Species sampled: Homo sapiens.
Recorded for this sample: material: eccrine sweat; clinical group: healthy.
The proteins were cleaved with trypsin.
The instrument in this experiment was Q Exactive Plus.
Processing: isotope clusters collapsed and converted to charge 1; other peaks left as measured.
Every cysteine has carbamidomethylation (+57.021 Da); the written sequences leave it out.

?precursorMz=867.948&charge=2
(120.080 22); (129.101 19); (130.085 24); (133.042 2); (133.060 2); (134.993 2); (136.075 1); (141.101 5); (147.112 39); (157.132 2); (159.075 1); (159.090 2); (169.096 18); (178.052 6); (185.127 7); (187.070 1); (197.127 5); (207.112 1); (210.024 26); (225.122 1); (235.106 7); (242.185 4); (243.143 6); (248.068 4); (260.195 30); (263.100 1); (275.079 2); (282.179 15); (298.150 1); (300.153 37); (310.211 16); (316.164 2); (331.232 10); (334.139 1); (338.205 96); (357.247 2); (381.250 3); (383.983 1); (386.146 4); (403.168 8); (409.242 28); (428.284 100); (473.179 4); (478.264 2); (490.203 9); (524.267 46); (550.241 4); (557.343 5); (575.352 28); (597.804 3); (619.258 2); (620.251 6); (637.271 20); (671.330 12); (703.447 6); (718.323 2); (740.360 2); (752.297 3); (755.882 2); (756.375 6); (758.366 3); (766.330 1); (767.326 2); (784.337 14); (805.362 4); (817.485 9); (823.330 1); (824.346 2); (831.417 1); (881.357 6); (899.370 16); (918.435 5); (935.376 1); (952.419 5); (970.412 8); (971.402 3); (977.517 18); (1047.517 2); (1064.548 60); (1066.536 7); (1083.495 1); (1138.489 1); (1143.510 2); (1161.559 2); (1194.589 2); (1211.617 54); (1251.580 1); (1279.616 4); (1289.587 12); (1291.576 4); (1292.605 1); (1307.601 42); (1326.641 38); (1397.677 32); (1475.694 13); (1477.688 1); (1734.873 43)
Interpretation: [-17.0265]-QLLADFSCNKFPAIK - firm
PTMs: cyclisation to pyroglutamate on the N-terminus
Formula: C80H123N19O22S
Explained intensity: 83%
Order not fixed by the main ion series: Q1-L2
Identified fragments:
y4: 428.28
b3: 338.21
y9: 1064.55
y10: 1211.62
b5: 524.27
prec: 1734.87
b11: 1307.60
y1: 147.11
y11: 1326.64
int LAD: 300.15
y12: 1397.68
y2: 260.20
b4: 409.24
y5: 575.35
y1-NH3: 130.09
immonium F: 120.08
y1-H2O: 129.10
y8: 977.52
int PA: 169.10
a3: 310.21
int PAI: 282.18
b13: 1475.69
b6: 671.33
b11-H2O: 1289.59
y3: 331.23
int SCNK: 490.20
y7: 817.49
int LA: 185.13
int FS: 235.11
int NK: 243.14
y6: 703.45
int PA-CO: 141.10
a2: 197.13
int SC: 248.07
int CNKF: 550.24
y2-H2O: 242.19
y10-NH3^2+: 597.80
b7: 758.37
int FPA: 316.16
int LA-CO: 157.13
immonium C(cam): 133.04
b7-H2O: 740.36
int CN: 275.08
b10-NH3: 1143.51
y10-NH3: 1194.59
y9-NH3: 1047.52
y13^2+: 755.88
int AD-CO: 159.08
int ADF: 334.14
b2: 225.12
b2-H2O: 207.11
int AD: 187.07
int DF: 263.10